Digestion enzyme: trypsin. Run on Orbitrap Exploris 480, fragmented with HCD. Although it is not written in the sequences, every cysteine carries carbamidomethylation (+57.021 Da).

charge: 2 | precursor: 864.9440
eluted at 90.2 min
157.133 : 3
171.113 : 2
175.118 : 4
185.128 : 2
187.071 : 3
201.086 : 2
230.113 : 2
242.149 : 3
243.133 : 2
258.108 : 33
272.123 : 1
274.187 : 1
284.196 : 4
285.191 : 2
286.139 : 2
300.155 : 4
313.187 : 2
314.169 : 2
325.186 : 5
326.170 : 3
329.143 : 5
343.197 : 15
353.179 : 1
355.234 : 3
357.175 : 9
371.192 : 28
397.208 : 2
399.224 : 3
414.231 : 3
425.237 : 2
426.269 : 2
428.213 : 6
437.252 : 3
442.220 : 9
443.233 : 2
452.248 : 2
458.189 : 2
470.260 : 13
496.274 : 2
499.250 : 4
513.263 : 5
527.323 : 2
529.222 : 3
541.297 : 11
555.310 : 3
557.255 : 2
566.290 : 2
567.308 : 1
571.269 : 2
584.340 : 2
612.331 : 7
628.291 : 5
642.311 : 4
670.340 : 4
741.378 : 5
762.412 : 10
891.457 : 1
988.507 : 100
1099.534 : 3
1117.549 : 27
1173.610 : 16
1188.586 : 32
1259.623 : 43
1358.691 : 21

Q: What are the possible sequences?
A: ADAIVAAEPEPVEYVR 0.99

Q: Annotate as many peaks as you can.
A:
988.51,y8
1259.62,y11
258.11,b3
1188.59,y10
371.19,b4
1117.55,y9
1358.69,y12
343.20,a4
470.26,b5
541.30,b6
762.41,y6
612.33,b7
741.38,b8
284.20,int(AIV)
300.16,int(DAI)
175.12,y1
437.25,y3
187.07,b2
399.22,int(DAIV)
242.15,int(VAA)
355.23,int(AIVA)
1099.53,y9-H2O
157.13,int(AI-CO)
326.17,int(EPV)
171.11,int(VA)
201.09,int(AE)
185.13,int(AI)
566.29,y4
584.34,a7
452.25,b5-H2O
230.11,a3
274.19,y2
272.12,int(AAE)
353.18,b4-H2O
891.46,y7

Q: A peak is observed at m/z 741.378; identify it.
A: The ion observed at m/z 741.378 is b8. It represents the first 8 residues (ADAIVAAE), charge 1+.

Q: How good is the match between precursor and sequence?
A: The computed m/z is 864.9438; the error is therefore +0.2 ppm.